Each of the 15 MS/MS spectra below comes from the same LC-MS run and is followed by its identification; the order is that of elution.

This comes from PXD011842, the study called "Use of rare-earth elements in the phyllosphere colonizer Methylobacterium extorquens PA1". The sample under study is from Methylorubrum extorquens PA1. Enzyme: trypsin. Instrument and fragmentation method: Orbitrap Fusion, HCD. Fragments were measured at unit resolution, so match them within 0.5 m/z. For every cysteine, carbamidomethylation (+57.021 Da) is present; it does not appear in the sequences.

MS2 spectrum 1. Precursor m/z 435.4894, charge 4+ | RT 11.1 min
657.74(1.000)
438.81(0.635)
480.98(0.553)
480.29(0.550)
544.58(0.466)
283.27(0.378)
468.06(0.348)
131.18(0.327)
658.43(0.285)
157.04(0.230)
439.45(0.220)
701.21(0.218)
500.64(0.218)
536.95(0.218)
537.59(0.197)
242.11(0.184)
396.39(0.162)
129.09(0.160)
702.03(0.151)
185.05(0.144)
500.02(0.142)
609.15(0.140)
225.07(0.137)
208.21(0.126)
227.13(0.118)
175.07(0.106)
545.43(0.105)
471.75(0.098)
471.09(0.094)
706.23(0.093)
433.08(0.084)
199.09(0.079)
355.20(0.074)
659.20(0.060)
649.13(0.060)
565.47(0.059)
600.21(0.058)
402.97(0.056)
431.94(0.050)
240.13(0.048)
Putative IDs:
#1 LQPSPEKPAPEPHRR: 99%
Elemental formula: C76H123N25O22; Theoretical neutral mass: 1737.9275 Da; Error: +0.6 ppm; Share of listed intensity explained: 57%; From protein: Pseudouridine synthase (KEC54_21785, A0AAX3WC06); Species: Methylorubrum extorquens
What each peak is: 175.07 (y(1)); 225.07 (b(2)-17); 242.11 (b(2)); 283.27 (y(4)(2+)); 396.39 (y(6)(2+)); 431.94 (y(7)(2+)); 438.81 (y(11)(3+)); 439.45 (b(8)(2+)); 468.06 (y(3) or y(12)(3+)); 480.29 (y(8)(2+)); 500.02 (y(13)(3+)); 544.58 (y(9)(2+)); 565.47 (y(4)); 609.15 (y(10)(2+)); 657.74 (y(11)(2+)); 701.21 (y(12)(2+))

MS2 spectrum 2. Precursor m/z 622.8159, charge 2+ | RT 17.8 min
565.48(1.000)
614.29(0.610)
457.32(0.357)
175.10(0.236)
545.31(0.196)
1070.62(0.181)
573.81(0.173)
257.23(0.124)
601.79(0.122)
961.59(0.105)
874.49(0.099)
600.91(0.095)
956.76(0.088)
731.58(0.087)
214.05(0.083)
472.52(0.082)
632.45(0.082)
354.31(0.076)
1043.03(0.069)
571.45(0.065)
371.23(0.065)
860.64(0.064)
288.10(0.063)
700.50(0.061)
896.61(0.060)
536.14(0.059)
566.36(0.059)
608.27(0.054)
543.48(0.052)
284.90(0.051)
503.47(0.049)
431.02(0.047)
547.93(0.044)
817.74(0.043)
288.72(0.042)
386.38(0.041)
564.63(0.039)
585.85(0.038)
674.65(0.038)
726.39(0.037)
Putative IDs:
#1 DSEGREVTPVR: 99%
Elemental formula: C50H85N17O20; Theoretical neutral mass: 1243.6157 Da; Error: +1.3 ppm; Share of listed intensity explained: 64%
What each peak is: 175.10 (a(2) or y(1)); 257.23 (y(2)-17); 354.31 (y(3)-17); 457.32 (y(8)(2+)); 472.52 (y(4)); 545.31 (b(5)); 565.48 (y(10)(2+)); 571.45 (y(5)); 614.29 (prec-18(2+)); 700.50 (y(6)); 874.49 (b(8)); 896.61 (y(8)-17); 1070.62 (b(10))

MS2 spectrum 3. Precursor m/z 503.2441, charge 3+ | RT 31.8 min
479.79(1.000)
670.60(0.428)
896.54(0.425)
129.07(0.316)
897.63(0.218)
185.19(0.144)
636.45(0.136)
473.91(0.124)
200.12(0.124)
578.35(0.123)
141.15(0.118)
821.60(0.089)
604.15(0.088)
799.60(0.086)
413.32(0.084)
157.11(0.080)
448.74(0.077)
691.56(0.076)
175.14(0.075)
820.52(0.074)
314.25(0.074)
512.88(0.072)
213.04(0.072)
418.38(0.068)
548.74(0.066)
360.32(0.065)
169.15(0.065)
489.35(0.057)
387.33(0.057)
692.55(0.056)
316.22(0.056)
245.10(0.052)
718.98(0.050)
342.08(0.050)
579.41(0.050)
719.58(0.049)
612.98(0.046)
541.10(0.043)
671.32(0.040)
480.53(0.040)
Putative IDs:
#1 APDEAKPYFENAR: 99%
Elemental formula: C67H98N18O22; Theoretical neutral mass: 1506.7103 Da; Error: +0.1 ppm; Share of listed intensity explained: 63%
What each peak is: 141.15 (a(2)); 169.15 (b(2)); 175.14 (y(1)); 360.32 (y(3)); 413.32 (b(4)); 448.74 (y(7)(2+)); 479.79 (y(12)(3+)); 489.35 (y(4)); 512.88 (y(8)(2+)); 604.15 (y(10)-18(2+)); 612.98 (y(10)(2+)); 636.45 (y(5)); 670.60 (y(11)(2+)); 691.56 (b(7)-18); 718.98 (y(12)(2+)); 799.60 (y(6)); 896.54 (y(7)); 897.63 (y(7) M+1)

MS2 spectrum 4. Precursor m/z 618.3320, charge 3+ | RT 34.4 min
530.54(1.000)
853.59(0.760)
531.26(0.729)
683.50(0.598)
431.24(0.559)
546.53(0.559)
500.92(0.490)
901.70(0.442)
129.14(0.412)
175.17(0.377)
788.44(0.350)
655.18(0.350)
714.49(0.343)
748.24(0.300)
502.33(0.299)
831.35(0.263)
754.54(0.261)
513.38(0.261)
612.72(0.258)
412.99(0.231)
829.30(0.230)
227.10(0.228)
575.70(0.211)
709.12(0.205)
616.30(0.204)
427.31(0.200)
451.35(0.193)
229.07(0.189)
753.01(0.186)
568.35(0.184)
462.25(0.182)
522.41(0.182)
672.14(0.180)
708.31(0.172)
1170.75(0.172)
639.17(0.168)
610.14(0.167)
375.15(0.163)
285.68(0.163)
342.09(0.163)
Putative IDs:
#1 VRSGECVLVVAHGNSLR: 99%
Elemental formula: C77H133N27O24S; Theoretical neutral mass: 1851.9737 Da; Error: +0.2 ppm; Share of listed intensity explained: 40%; From protein: 2,3-bisphosphoglycerate-dependent phosphoglycerate mutase (gpmA, A0AAX3WIH6); Species: Methylorubrum extorquens
What each peak is: 175.17 (y(1)); 375.15 (y(3)); 427.31 (y(8)(2+)); 451.35 (b(8)(2+)); 500.92 (b(9)(2+)); 546.53 (y(5)); 612.72 (prec-18(3+)); 683.50 (y(6)); 754.54 (y(7)); 788.44 (b(7)); 831.35 (b(16)-18(2+)); 853.59 (y(8)); 901.70 (b(8)); 1170.75 (b(11))

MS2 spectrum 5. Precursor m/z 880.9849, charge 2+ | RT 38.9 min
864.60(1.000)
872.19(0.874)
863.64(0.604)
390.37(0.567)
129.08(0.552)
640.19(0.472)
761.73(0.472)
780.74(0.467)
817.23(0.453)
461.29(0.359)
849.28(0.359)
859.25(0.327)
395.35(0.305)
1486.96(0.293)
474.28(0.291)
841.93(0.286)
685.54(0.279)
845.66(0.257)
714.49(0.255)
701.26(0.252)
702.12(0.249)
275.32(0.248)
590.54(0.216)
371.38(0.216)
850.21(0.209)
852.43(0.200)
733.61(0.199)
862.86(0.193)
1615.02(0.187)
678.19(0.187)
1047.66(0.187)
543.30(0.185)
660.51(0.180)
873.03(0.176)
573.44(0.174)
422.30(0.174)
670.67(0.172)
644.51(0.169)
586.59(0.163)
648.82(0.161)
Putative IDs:
#1 TIRPMDSATVVESVKK: 90%
Elemental formula: C75H133N21O25S; Theoretical neutral mass: 1759.9502 Da; Error: +2.9 ppm; Share of listed intensity explained: 30%
What each peak is: 129.08 (y(1)-18); 275.32 (y(2)); 371.38 (b(3)); 461.29 (y(4)); 573.44 (y(5)-17); 586.59 (b(11)(2+)); 590.54 (y(5)); 714.49 (b(6)); 872.19 (prec-18(2+)); 1047.66 (y(10)); 1486.96 (b(14)); 1615.02 (b(15))

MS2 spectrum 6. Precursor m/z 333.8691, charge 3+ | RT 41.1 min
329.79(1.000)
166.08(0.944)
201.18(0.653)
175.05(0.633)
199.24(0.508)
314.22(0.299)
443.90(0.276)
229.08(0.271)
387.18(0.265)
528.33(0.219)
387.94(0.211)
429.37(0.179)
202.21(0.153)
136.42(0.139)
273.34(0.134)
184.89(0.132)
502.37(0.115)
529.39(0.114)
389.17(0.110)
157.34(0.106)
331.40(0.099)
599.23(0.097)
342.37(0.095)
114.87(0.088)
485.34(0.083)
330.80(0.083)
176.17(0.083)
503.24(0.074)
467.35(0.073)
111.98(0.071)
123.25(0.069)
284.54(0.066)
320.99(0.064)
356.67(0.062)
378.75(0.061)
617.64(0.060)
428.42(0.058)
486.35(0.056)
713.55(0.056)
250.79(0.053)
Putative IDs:
#1 LIDLVDRR: 99%
Elemental formula: C43H78N14O13; Theoretical neutral mass: 998.5873 Da; Error: -1.8 ppm; Share of listed intensity explained: 58%; From protein: DEAD-box ATP-dependent RNA helicase RhpA (Mchl_2794, B7KPP7); Species: Methylorubrum extorquens
What each peak is: 166.08 (y(2)(2+)); 175.05 (y(1)); 199.24 (a(2)); 273.34 (y(4)(2+)); 314.22 (y(2)-17 or a(3)); 320.99 (y(5)-18(2+)); 329.79 (y(5)(2+)); 331.40 (y(2)); 342.37 (b(3)); 387.18 (y(6)(2+)); 428.42 (y(3)-18); 429.37 (y(3)-17); 443.90 (y(7)(2+))

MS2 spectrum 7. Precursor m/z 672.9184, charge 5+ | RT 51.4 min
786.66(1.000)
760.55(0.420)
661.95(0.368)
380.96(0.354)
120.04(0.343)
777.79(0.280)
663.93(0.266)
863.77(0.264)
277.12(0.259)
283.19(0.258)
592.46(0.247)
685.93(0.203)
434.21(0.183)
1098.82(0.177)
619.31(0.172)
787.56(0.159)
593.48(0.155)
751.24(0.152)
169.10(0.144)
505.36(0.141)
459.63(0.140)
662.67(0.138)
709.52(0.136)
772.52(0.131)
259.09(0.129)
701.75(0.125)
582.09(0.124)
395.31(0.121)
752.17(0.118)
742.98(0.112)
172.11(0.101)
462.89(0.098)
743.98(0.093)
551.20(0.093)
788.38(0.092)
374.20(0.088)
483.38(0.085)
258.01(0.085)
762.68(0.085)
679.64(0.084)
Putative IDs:
#1 ECGLHLHRPEGDVAPGQEAAAFEEPASAATSR: 90%
Elemental formula: C141H218N44O50S; Theoretical neutral mass: 3359.5589 Da; Error: -1.0 ppm; Share of listed intensity explained: 50%; From protein: Adenosine 5'-phosphosulfate reductase (cysH, A0A1S1P297); Species: Methylorubrum extorquens
What each peak is: 120.04 (immonium F); 380.96 (y(8)(2+)); 434.21 (y(4)); 505.36 (y(5)); 551.20 (b(9)(2+)); 592.46 (y(6)); 661.95 (b(18)(3+)); 701.75 (b(12)(2+)); 751.24 (b(13)(2+)); 760.55 (y(8)); 786.66 (b(14)(2+)); 863.77 (b(16)(2+)); 1098.82 (b(21)(2+))

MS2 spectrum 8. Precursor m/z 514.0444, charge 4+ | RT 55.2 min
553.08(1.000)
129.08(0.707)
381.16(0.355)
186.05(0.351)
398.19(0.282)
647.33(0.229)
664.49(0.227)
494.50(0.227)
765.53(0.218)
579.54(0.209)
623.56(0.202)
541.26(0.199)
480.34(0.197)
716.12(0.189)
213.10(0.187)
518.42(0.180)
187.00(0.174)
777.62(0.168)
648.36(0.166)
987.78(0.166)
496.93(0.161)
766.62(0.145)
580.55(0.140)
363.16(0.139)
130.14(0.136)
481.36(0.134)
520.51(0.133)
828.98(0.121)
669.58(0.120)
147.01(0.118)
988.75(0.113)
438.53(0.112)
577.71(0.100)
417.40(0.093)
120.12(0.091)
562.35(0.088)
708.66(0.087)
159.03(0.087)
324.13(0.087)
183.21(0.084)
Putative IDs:
#1 GKPDPKDSLKPILSTLSEK: 99%
Elemental formula: C91H157N23O30; Theoretical neutral mass: 2052.1467 Da; Error: +0.9 ppm; Share of listed intensity explained: 54%; From protein: Phosphoglycerate kinase (pgk, A9W5A7); Species: Methylorubrum extorquens
What each peak is: 129.08 (y(1)-18); 147.01 (y(1)); 186.05 (b(2)); 363.16 (y(3)); 381.16 (b(4)-17); 398.19 (b(4)); 494.50 (y(9)(2+)); 553.08 (y(15)(3+)); 623.56 (b(6)); 664.49 (y(6)); 716.12 (y(13)(2+)); 777.62 (y(7)); 987.78 (y(9)); 988.75 (y(9) M+1)

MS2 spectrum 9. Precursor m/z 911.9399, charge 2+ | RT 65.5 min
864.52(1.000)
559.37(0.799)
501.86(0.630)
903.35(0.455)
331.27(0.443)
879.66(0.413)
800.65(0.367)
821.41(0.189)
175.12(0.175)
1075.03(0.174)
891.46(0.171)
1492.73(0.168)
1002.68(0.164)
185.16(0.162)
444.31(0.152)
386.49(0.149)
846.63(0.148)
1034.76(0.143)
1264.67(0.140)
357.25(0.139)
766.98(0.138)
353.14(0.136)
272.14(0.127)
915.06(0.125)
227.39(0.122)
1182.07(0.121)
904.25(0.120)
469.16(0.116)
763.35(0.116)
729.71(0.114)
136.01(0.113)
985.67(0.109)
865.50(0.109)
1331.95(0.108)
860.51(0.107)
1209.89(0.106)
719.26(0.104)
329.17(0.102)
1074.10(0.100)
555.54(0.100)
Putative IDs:
#1 WISGFDDGTVADIDRR: 90%
Elemental formula: C79H119N23O27; Theoretical neutral mass: 1821.8646 Da; Error: +0.4 ppm; Share of listed intensity explained: 42%
What each peak is: 175.12 (y(1)); 272.14 (a(2)); 331.27 (y(2)); 444.31 (b(4)); 501.86 (y(9)(2+)); 559.37 (y(4)); 821.41 (b(7)); 860.51 (b(8)-18); 903.35 (prec-18(2+)); 1002.68 (y(9)); 1264.67 (b(12)); 1492.73 (b(14))

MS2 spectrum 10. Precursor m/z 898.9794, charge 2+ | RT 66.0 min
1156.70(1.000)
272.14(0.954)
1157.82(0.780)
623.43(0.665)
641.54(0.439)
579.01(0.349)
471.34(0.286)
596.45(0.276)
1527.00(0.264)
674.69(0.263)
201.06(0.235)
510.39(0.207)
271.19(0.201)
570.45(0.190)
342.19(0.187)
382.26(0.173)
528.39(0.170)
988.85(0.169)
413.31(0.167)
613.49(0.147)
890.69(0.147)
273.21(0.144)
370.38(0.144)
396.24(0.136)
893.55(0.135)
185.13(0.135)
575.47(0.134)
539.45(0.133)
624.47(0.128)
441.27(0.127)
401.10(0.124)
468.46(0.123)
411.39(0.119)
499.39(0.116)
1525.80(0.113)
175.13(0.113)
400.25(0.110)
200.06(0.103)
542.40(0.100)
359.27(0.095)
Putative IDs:
#1 AEAAGAGLPASAGVVTDIAR: 99%
Elemental formula: C76H129N23O27; Theoretical neutral mass: 1795.9428 Da; Error: +0.8 ppm; Share of listed intensity explained: 70%
What each peak is: 175.13 (y(1)); 201.06 (b(2)); 272.14 (b(3)); 342.19 (y(3)-17); 359.27 (y(3)); 382.26 (b(5)-18); 400.25 (b(5)); 471.34 (b(6)); 510.39 (b(7)-18); 528.39 (b(7)); 575.47 (y(5)); 579.01 (y(12)(2+)); 613.49 (a(8)); 623.43 (b(8)-18); 624.47 (b(8)-18 M+1); 641.54 (b(8)); 674.69 (y(6)); 988.85 (y(10)); 1156.70 (y(12)); 1157.82 (y(12) M+1); 1525.80 (y(17))

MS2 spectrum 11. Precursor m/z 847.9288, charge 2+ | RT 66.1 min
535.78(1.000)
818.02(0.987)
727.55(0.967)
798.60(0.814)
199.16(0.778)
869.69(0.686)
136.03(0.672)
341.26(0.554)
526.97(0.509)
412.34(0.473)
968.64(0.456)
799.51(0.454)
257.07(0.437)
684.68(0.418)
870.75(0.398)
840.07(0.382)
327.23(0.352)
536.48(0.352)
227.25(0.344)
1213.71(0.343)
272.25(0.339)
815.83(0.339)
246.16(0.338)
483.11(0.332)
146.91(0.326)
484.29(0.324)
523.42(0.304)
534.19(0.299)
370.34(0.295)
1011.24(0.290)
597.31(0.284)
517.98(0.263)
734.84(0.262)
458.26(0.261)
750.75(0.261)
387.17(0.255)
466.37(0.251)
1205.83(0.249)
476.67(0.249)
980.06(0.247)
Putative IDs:
#1 LINAADEVAAGNFYAR: 99%
Elemental formula: C75H115N21O24; Theoretical neutral mass: 1693.8424 Da; Error: +0.4 ppm; Share of listed intensity explained: 43%
What each peak is: 136.03 (immonium Y); 199.16 (a(2)); 227.25 (b(2)); 246.16 (y(2)); 341.26 (b(3)); 412.34 (b(4)); 466.37 (b(5)-17); 727.55 (y(6) or b(7)); 734.84 (y(14)(2+)); 798.60 (y(7)); 799.51 (y(7) M+1); 869.69 (y(8)); 870.75 (y(8) M+1); 968.64 (y(9))

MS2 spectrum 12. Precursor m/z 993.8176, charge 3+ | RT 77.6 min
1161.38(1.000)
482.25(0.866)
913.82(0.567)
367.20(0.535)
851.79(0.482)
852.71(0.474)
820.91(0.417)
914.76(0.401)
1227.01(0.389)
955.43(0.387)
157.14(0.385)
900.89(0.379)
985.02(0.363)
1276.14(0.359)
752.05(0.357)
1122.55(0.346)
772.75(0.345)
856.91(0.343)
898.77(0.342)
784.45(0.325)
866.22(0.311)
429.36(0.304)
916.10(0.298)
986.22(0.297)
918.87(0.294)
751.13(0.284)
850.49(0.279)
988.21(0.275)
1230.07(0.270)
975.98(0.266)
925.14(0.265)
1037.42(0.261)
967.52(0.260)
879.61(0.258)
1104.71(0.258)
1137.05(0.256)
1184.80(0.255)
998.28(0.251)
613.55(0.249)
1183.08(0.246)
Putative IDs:
#1 DSIIVMHDCLPVAAPMADRDPMQAGIR: 90%
Elemental formula: C125H207N37O39S4; Theoretical neutral mass: 2978.4235 Da; Error: +2.5 ppm; Share of listed intensity explained: 26%
What each peak is: 157.14 (y(1)-18); 429.36 (b(4)); 898.77 (y(17)(2+)); 955.43 (y(18)(2+) or y(26)(3+)); 988.21 (prec-18(3+)); 1104.71 (b(20)(2+)); 1161.38 (y(21)(2+)); 1227.01 (y(22)(2+)); 1276.14 (y(23)(2+))

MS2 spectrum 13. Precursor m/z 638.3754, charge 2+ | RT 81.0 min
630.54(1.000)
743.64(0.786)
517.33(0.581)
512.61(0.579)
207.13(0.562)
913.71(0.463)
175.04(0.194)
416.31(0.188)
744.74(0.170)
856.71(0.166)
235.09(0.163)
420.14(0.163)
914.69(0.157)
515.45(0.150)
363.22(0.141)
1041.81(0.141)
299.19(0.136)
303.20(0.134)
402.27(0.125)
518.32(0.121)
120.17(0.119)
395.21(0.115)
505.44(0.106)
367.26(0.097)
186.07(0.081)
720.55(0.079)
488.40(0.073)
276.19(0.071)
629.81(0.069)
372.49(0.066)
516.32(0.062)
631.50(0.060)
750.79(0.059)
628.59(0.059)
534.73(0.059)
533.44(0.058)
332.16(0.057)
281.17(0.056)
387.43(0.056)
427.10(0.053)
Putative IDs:
#1 SFQGLILTLQR: 99%
Elemental formula: C58H98N16O16; Theoretical neutral mass: 1274.7347 Da; Error: +1.2 ppm; Share of listed intensity explained: 84%; From protein: Glycine--tRNA ligase alpha subunit (glyQ, A0AAX3WA08); Species: Methylorubrum extorquens
What each peak is: 120.17 (immonium F); 175.04 (y(1)); 207.13 (a(2)); 235.09 (b(2)); 303.20 (y(2)); 363.22 (b(3)); 372.49 (y(6)(2+)); 402.27 (b(4)-18); 416.31 (y(3)); 420.14 (b(4)); 512.61 (y(9)-18(2+)); 515.45 (b(5)-18); 517.33 (y(4)); 518.32 (y(4) M+1); 533.44 (b(5)); 628.59 (b(6)-18); 630.54 (y(5)); 631.50 (y(5) M+1); 743.64 (y(6)); 744.74 (y(6) M+1); 856.71 (y(7)); 913.71 (y(8)); 914.69 (y(8) M+1); 1041.81 (y(9))

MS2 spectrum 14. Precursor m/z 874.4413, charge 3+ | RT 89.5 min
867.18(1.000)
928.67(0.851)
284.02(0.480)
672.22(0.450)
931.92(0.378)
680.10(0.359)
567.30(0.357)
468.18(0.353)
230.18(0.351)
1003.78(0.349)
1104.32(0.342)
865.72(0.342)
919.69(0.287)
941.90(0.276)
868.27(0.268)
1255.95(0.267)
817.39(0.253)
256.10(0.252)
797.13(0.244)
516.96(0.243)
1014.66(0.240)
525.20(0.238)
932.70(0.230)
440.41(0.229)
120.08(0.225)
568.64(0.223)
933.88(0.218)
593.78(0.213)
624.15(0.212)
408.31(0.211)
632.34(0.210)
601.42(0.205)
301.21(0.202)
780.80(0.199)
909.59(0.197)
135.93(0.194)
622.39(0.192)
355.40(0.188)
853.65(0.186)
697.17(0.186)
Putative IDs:
#1 APDALVLSPGPCTPNEAGICLDVVR: 90%
Elemental formula: C112H185N31O37S2; Theoretical neutral mass: 2620.2989 Da; Error: +1.2 ppm; Share of listed intensity explained: 22%
What each peak is: 256.10 (a(3) or y(2)-18); 284.02 (b(3)); 301.21 (y(5)(2+)); 468.18 (b(5)); 567.30 (b(6)); 601.42 (y(5)); 672.22 (y(12)(2+)); 680.10 (b(14)-18(2+))

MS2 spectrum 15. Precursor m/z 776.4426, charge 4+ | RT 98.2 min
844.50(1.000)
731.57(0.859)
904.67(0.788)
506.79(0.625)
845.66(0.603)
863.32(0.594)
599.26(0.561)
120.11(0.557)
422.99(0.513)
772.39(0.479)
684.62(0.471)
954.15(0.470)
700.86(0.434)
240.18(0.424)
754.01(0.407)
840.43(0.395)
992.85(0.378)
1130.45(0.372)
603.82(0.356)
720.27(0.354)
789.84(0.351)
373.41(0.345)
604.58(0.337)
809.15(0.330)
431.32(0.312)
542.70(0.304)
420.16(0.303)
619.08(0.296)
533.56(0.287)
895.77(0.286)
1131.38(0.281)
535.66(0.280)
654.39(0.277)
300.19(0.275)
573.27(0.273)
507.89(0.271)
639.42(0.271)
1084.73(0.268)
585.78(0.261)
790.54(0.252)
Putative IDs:
#1 RFVITNIPAALVQTVENGQVVTLHAAGVGK: 90%
Elemental formula: C139H232N40O40; Theoretical neutral mass: 3101.7350 Da; Error: +2.0 ppm; Share of listed intensity explained: 61%; From protein: L,D-transpeptidase family protein (KEC54_08040, A0A1P8QIM4); Species: Methylorubrum extorquens
What each peak is: 120.11 (immonium F); 300.19 (b(5)-18(2+)); 422.99 (b(7)(2+)); 431.32 (y(5)); 506.79 (b(9)(2+)); 533.56 (b(10)-18(2+)); 542.70 (b(10)(2+)); 599.26 (b(11)(2+) or b(5)-18); 619.08 (y(13)(2+)); 639.42 (y(7)); 731.57 (b(6)); 754.01 (y(23)(3+)); 789.84 (y(16)(2+)); 840.43 (y(17)(2+)); 844.50 (b(7)); 845.66 (b(7) M+1); 863.32 (y(26)(3+)); 895.77 (y(18)-18(2+)); 904.67 (y(18)(2+)); 954.15 (y(19)(2+)); 1130.45 (y(23)(2+))